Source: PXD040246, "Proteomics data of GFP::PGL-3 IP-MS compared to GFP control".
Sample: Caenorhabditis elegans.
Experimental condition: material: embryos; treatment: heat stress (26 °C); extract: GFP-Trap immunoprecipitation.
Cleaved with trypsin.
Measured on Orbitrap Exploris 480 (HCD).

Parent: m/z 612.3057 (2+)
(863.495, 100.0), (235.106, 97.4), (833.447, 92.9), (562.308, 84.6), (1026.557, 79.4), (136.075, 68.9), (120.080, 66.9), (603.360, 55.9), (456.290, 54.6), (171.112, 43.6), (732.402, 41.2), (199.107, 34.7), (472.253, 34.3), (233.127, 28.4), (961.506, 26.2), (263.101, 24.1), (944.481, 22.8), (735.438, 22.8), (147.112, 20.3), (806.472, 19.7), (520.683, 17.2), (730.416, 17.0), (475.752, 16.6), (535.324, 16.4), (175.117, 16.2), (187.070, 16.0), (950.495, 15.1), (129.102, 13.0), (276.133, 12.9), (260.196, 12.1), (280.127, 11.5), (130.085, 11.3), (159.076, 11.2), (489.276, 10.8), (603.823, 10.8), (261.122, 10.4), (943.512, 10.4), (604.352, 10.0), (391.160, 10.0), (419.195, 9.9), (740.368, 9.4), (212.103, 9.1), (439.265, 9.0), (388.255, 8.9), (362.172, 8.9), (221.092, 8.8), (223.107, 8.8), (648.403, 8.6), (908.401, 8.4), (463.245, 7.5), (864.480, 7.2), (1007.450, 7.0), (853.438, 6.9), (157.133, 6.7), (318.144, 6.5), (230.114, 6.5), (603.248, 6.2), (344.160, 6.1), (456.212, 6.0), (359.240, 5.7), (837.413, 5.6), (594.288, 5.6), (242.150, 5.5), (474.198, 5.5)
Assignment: DFQTEFPALR
Confidence in the match: 0.99
PTMs: none | Calculated mass: 1222.5982 Da | Error: -1.1 ppm | Bonds covered: 7 of 9 | Protein match: Integrin-linked protein kinase homolog pat-4 (pat-4, Q9TZC4) | Location: 251-260 | Species: Caenorhabditis elegans
Interpreted peaks:
mz,ion
175.117,y1
359.240,y3
456.290,y4
603.360,y5
732.402,y6
833.447,y7
961.506,y8
263.101,b2
391.160,b3
439.265,y4-NH3
944.481,y8-NH3
472.253,y8-H2O^2
474.198,b4-H2O
235.106,a2
120.080,imm F